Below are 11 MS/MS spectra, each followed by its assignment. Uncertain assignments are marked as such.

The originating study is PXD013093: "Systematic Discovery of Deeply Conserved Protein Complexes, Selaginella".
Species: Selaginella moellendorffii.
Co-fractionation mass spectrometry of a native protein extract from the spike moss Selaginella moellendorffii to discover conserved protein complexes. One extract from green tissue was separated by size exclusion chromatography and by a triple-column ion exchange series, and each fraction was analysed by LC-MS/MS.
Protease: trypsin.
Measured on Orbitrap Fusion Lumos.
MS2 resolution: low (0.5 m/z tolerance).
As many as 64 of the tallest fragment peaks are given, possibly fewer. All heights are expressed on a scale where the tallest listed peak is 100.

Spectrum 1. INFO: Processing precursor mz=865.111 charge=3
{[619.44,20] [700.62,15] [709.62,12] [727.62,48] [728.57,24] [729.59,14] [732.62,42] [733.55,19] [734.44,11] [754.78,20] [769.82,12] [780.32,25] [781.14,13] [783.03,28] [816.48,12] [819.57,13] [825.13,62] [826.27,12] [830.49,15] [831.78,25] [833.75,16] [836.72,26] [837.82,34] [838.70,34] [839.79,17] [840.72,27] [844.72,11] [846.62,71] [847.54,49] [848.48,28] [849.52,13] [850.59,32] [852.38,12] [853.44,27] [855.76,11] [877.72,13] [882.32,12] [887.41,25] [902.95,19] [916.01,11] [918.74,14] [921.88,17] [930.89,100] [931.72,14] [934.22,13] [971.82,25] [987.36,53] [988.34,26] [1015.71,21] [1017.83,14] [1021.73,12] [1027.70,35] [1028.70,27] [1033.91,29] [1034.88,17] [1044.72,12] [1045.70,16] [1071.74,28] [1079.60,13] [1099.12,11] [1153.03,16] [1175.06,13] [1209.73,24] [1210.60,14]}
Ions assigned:
930.89  y16 2+
987.36  y17 2+
727.62  y6
732.62  b7
1027.70  y9
1028.70  y9 iso1
836.72  y14 2+
887.41  y15 2+
780.32  y13 2+
728.57  y6 iso1
1015.71  b10-H2O
619.44  b6
733.55  b7 iso1
1045.70  b19 2+
1153.03  b21 2+
819.57  b8
709.62  b13 2+ or y6-H2O
855.76  y7
Possible identities:
1) AAYEALLSTIQQQFGDQPQDVLR via the M+2 peak | 0.45
2) AAYEALLSTIQQ(deam)QFGDQPQDVLR via the M+1 peak | 0.05
3) AAYEALLSTIQQQ(deam)FGDQPQDVLR via the M+1 peak | 0.05
The extra dalton could be deamidation or an isotope peak.

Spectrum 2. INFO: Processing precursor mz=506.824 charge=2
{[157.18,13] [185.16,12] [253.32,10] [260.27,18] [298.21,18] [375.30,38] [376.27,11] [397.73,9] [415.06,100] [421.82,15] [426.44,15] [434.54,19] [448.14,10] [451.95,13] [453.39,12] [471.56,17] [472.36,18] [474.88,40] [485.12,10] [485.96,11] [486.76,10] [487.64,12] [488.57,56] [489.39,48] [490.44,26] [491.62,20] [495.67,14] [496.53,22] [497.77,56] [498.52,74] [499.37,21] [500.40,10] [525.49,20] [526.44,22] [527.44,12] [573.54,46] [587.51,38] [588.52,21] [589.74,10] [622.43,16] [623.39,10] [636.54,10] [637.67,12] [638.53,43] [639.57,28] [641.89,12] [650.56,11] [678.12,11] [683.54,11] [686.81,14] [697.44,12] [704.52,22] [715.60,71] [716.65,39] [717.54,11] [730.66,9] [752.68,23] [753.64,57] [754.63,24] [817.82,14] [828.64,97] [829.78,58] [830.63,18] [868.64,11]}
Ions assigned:
415.06  y7 2+
828.64  y7
715.60  y6
829.78  y7 iso1
753.64  b7
497.77  p-H2O 2+
488.57  y4
638.53  b6
716.65  y6 iso1
587.51  y5
375.30  y3
754.63  b7 iso1
525.49  b5
260.27  y2
298.21  b3
471.56  y8 2+
426.44  b4
157.18  a2
185.16  b2
376.27  y3 iso1
Possible identities:
1) ALLQVIDLK | 0.99
Formula: C47H85N11O13
Intensity explained: 50%
Cleavages seen: 7 of 8
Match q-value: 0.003
Peptide ends: one end was not made by the enzyme

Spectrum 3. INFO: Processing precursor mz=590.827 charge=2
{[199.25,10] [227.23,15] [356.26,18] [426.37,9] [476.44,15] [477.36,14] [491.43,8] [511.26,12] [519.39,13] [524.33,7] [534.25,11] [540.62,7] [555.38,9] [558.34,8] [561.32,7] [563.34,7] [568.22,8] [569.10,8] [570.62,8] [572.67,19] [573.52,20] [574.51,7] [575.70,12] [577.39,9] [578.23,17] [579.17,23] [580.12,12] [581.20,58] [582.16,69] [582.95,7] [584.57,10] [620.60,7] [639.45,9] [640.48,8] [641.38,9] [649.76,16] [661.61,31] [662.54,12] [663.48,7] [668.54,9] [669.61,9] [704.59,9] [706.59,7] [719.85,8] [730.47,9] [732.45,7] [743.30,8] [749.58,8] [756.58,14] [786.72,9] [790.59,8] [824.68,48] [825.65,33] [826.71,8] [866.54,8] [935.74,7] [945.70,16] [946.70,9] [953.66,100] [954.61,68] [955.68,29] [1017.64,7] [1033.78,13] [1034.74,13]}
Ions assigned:
953.66  y8
954.61  y8 iso1
581.20  p-H2O 2+
824.68  y7
825.65  y7 iso1
661.61  y6
356.26  b3
227.23  b2
1033.78  b9
519.39  b4
662.54  y6 iso1
534.25  y9 2+
199.25  a2
491.43  a4
558.34  b5-H2O
935.74  y8-H2O
Possible identities:
1) LLEYGNMLVK via the M+1 peak | 0.98
Formula: C54H90N12O15S
Intensity explained: 44%
Cleavages seen: 5 of 9
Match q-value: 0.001

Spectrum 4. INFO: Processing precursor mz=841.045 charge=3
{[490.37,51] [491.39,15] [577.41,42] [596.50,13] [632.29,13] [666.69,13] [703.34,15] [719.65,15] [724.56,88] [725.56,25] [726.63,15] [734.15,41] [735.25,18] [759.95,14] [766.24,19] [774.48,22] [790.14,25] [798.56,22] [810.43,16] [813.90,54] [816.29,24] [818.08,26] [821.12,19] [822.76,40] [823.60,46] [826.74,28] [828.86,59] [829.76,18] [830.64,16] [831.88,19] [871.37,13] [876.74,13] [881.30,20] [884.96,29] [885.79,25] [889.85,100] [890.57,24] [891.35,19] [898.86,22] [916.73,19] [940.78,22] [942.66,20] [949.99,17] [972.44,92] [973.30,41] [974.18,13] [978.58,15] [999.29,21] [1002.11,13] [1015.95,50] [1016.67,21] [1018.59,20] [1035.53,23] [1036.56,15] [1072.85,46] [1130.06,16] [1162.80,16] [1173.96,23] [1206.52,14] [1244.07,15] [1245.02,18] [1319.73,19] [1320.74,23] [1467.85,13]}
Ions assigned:
724.56  y8
490.37  y6
1072.85  b22 2+
577.41  y7
734.15  b15 2+
725.56  y8 iso1
898.86  b18 2+
798.56  b16 2+
1319.73  b14
703.34  b8
491.39  y6 iso1
1206.52  b13
632.29  b7
Possible identities:
1) EGM(ox)GGPSAGSPFDIFESLFSGGGGSR via the M+2 peak | 0.90
Formula: C108H159N29O39S
Intensity explained: 24%
Cleavages seen: 10 of 25
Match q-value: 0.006

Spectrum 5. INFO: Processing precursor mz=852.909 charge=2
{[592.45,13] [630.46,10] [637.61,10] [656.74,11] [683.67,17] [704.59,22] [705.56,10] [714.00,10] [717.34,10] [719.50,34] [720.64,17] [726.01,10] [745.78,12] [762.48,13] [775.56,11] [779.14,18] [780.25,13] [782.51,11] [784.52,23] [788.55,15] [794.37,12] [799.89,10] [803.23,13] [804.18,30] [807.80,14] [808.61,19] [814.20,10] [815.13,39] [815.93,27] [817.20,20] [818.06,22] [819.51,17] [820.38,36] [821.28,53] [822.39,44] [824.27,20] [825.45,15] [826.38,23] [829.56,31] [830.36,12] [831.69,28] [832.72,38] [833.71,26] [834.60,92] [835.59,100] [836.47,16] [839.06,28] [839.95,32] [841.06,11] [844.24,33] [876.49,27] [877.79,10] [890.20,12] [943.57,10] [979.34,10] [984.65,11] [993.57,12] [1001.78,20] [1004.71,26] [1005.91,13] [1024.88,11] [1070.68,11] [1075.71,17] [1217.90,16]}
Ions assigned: nothing assigned
Possible identities: unassigned

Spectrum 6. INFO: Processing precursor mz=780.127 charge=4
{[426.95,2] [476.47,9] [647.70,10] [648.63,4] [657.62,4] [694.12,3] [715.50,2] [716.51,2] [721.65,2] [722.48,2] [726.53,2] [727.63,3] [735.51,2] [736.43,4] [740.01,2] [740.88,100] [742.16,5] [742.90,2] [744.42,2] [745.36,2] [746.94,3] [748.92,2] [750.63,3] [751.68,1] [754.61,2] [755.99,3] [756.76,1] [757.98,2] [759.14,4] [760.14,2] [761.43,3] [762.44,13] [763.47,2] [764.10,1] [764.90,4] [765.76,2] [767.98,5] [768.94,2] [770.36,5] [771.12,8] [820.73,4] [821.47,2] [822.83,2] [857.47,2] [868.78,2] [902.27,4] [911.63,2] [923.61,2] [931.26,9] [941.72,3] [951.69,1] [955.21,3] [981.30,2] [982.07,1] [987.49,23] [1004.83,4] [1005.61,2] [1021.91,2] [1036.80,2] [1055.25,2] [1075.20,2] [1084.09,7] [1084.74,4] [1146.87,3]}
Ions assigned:
647.70  y11 2+
931.26  y24 3+
476.47  y8 2+
941.72  y16 2+
Possible identities:
1) ASPASEDIHEVVEDEQSKVDVPQHVSER via the M+1 peak | 0.40

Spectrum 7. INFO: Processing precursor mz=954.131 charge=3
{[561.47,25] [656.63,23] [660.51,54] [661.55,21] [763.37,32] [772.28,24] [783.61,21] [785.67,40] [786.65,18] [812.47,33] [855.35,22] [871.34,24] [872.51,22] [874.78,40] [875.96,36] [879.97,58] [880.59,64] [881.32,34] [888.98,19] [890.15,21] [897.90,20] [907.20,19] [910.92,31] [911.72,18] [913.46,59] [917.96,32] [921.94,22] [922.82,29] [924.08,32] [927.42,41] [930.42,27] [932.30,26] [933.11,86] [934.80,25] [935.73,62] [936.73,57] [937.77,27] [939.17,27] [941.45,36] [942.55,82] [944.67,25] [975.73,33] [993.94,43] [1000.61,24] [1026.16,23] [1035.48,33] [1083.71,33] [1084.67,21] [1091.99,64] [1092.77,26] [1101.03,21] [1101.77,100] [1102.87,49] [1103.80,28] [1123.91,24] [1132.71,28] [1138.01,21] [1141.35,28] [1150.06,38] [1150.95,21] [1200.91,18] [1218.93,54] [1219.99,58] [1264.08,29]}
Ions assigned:
1101.77  b11
660.51  y6
1218.93  y11
993.94  b19 2+
785.67  b8
874.78  y8
975.73  y9
1141.35  b22-H2O 2+
561.47  y5
1000.61  b10
772.28  b15 2+
656.63  b7
661.55  y6 iso1
1200.91  y11-H2O or y22-H2O 2+
786.65  b8 iso1
Possible identities:
1) APADSTLEQSTPEQSVDQTTIVDLGEK via the M+1 peak | 0.90
Formula: C119H195N31O50
Intensity explained: 24%
Cleavages seen: 10 of 26
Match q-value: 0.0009

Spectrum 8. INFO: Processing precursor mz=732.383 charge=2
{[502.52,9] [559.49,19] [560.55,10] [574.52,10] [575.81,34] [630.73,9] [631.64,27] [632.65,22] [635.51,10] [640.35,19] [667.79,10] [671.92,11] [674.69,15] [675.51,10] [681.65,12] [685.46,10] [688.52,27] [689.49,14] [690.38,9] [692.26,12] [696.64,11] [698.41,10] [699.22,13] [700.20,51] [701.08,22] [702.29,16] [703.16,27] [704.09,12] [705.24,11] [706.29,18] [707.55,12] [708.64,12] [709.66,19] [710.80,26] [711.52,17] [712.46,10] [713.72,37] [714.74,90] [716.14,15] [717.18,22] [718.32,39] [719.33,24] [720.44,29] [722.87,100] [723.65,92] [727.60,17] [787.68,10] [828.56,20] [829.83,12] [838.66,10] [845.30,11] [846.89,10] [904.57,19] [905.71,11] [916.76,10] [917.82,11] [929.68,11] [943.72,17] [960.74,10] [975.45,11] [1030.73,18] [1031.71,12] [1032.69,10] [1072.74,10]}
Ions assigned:
722.87  p-H2O 2+
828.56  y8
559.49  y5
904.57  b9
1030.73  y10
727.60  y7
943.72  y9
1031.71  y10 iso1
905.71  b9 iso1
635.51  b6
Possible identities:
1) LATFSDTPAPSVTR via the M+1 peak | 0.99
Formula: C64H103N17O22
Intensity explained: 19%
Cleavages seen: 5 of 13
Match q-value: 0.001

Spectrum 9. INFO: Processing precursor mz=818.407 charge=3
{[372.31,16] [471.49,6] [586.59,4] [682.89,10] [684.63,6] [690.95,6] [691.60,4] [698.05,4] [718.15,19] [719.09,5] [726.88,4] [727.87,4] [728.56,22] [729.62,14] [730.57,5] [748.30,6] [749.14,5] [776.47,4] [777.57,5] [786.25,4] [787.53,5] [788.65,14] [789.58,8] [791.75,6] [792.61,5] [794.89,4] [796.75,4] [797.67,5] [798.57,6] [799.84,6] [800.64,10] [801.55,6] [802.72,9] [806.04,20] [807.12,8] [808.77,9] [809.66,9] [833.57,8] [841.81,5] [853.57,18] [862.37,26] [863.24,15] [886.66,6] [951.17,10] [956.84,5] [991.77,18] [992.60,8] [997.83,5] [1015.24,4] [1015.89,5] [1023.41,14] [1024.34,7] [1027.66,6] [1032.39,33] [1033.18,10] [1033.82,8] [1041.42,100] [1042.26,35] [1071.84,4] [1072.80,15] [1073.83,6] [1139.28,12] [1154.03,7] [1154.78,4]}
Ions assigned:
1041.42  b20 2+
1032.39  b20-H2O 2+
991.77  b19 2+
372.31  y3
1072.80  y10
788.65  y7
789.58  y7 iso1
690.95  b13 2+
684.63  y13 2+
1073.83  y10 iso1
471.49  y4
1015.89  y9
776.47  b15 2+
586.59  y11 2+
Possible identities:
1) LSHEDEESTGPVVGNIGM(ox)IVPQK via the M+1 peak | 0.85
Formula: C104H170N28O38S
Intensity explained: 35%
Cleavages seen: 8 of 22
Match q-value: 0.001

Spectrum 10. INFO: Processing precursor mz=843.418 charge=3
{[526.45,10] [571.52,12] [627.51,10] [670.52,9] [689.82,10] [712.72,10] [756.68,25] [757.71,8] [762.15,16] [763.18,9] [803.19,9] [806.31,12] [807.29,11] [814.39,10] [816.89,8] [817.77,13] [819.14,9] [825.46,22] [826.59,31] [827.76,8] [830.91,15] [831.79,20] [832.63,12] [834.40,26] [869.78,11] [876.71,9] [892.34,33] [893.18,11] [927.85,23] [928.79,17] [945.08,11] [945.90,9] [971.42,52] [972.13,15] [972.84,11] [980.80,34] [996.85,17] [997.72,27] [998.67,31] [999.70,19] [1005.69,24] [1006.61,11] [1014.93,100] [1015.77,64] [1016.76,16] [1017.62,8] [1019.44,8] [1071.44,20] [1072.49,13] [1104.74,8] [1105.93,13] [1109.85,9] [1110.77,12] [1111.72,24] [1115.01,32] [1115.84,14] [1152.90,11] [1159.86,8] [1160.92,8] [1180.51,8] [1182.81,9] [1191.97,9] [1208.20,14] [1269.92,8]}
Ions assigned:
1014.93  y20 2+
971.42  y19 2+
892.34  y17 2+
1115.01  y22 2+
826.59  b17 2+
927.85  y18 2+
1071.44  y21 2+
1208.20  y24 2+
1019.44  b20 2+
1104.74  y10
Possible identities:
1) LGESLSSAGDVAHQ(deam)AVEEQQSLGSK | 0.75
2) LGESLSSAGDVAHQAVEEQQ(deam)SLGSK | 0.05
3) LGESLSSAGDVAHQAVEEQ(deam)QSLGSK | 0.05

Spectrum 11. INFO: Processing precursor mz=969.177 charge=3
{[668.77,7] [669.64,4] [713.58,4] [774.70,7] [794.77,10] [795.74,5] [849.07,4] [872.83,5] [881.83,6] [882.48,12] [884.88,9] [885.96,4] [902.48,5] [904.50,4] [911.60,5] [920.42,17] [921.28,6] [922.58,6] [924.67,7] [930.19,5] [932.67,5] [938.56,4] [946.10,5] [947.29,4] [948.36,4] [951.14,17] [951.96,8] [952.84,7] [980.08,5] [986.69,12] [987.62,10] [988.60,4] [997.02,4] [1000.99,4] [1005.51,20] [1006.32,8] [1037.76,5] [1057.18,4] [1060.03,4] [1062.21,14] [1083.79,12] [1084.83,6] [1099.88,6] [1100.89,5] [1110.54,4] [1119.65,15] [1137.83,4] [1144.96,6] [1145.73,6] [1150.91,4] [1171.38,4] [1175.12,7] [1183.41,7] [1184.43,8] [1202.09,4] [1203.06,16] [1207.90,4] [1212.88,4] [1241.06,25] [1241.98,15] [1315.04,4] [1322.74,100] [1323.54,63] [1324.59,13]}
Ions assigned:
1322.74  y23 2+
1241.06  y22 2+
1005.51  y18 2+
920.42  y16 2+
951.14  b18-H2O 2+
1119.65  y20 2+
1062.21  y19 2+
882.48  y23 3+
986.69  y7
884.88  y15 2+
Possible identities:
1) FIYDQDLAVAAVGSLQ(deam)ILPDYHWLR via the M+1 peak | 0.35